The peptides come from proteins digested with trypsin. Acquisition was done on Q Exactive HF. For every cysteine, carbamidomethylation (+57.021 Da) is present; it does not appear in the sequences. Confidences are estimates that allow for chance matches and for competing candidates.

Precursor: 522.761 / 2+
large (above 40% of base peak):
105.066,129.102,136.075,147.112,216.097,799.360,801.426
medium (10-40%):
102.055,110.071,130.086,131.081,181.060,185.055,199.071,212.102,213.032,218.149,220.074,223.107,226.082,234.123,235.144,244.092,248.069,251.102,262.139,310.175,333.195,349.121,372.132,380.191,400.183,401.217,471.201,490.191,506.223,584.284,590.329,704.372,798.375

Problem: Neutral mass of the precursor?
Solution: Using (m/z − 1.00728) × 2, the mass is 1043.507 Da.

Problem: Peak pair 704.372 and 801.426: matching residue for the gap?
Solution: The separation is 97.054, consistent with proline (P) at residue mass 97.053.

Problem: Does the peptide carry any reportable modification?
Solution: No.

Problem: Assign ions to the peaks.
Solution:
y1: 147.112
y2: 218.149
y5: 590.329
y6: 704.372
y7: 801.426
y7 2+: 401.217
b2: 244.092
y1-H2O: 129.102
y1-NH3: 130.086
b2-H2O: 226.082
a2: 216.097
int(PNC): 372.132
int(PNCV): 471.201
int(PNCVI): 584.284
immonium E: 102.055

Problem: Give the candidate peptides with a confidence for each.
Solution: NEPNCVIAK - 99%